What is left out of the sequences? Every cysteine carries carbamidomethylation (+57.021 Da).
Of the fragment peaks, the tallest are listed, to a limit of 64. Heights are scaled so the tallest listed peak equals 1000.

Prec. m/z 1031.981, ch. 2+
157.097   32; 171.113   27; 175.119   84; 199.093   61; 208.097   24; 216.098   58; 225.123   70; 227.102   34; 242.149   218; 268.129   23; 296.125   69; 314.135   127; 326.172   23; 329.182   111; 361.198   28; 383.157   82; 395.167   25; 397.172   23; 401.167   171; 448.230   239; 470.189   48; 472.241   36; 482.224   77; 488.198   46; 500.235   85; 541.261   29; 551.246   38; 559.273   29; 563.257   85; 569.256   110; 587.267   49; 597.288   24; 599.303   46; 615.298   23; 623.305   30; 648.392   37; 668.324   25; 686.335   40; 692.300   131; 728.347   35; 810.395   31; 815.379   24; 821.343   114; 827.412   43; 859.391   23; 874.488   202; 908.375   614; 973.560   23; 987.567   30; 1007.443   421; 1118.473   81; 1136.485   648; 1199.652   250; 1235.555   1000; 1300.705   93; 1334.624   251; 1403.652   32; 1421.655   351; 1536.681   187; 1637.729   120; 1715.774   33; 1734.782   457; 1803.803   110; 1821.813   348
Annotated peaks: 175.119 y(1), 361.198 y(2), 448.230 y(3), 563.257 y(4), 692.300 y(5), 821.343 y(6), 908.375 y(7), 1007.443 y(8), 1136.485 y(9), 1235.555 y(10), 1334.624 y(11), 1421.655 y(12), 1536.681 y(13), 1637.729 y(14), 1734.782 y(15), 1821.813 y(16), 242.149 b(2), 329.182 b(3), 1118.473 y(9)-H2O, 1403.652 y(12)-H2O, 1803.803 y(16)-H2O, 225.123 b(2)-NH3, 810.395 b(8)-H2O, 296.125 internal PTD-H2O, 314.135 internal PTD, 401.167 internal SPTD, 500.235 internal PTDSV, 599.303 internal PTDSVV
Ranking: {"LQSPTDSVVEVSEEDSWR": "confident, 99%"}
Calculated mass: 2061.9491 Da | Matched intensity: 77% | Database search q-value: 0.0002 | From protein: Gamma-tubulin complex component (LOC112290340, A0A2K1JLA6) | Residues: 607-624 | Measured neutral mass: 2061.947 Da
Likely also present: NTDDNSLTPEVPESTSILK, charge 2, m/z 1030.51; its peaks: 216.098 b(2), 648.392 y(6), 874.488 y(8), 973.560 y(9), 1199.652 y(11), 1300.705 y(12)

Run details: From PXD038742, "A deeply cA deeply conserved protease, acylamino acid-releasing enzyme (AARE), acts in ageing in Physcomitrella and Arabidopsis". Experimental condition: organism: Physcomitrella patens. Peptides were produced with trypsin as the protease. What were the spectra measured on? Q Exactive.